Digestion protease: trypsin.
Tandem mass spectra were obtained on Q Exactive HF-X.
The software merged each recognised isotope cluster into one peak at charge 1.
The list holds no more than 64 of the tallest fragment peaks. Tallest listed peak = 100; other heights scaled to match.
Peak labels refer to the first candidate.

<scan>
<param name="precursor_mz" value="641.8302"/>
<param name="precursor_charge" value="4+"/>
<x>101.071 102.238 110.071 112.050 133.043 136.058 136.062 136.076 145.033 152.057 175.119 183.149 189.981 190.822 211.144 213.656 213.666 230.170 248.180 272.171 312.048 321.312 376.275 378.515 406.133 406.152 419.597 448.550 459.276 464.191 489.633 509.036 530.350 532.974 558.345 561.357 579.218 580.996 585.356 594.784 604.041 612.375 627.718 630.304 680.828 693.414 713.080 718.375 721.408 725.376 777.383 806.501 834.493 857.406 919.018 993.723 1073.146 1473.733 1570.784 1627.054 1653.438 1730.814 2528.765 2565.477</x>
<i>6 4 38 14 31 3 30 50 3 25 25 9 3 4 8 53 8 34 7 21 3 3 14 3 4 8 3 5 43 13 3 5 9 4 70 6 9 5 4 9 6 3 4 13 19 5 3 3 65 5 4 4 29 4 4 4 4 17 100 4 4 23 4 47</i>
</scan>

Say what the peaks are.
y1+ +R: 175.119
y3+ +C[+57.0215]E: 464.191
y4+ +D: 579.218
y7++ +HK[+229.1629]D: 594.784
y8++ +A: 630.304
y9++ +T: 680.828
y10+ +L: 1473.733
y11+ +P: 1570.784
y12+ +C[+57.0215]: 1730.814
b3+ +[+229.1629]-TGA: 459.276
b4+ +V: 558.345
b5+ +Y: 721.408
b6+ +L: 834.493
y11-NH3++: 777.383
y12-NH3++: 857.406
a4+: 530.350
a5+: 693.414
a6+: 806.501
internal PL-CO: 183.149
internal PL: 211.144
internal HK[+229.1629]DD: 725.376
Imm-H: 110.071
Imm-C(cam): 133.043
Imm-Y: 136.076
cleaved tag: 230.170

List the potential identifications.
[+229.1629]-TGAVYLC[+57.0215]PLTAHK[+229.1629]DDC[+57.0215]ER (firm)

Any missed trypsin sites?
The count is 1, after K13.

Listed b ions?
b3, b4, b5 and b6.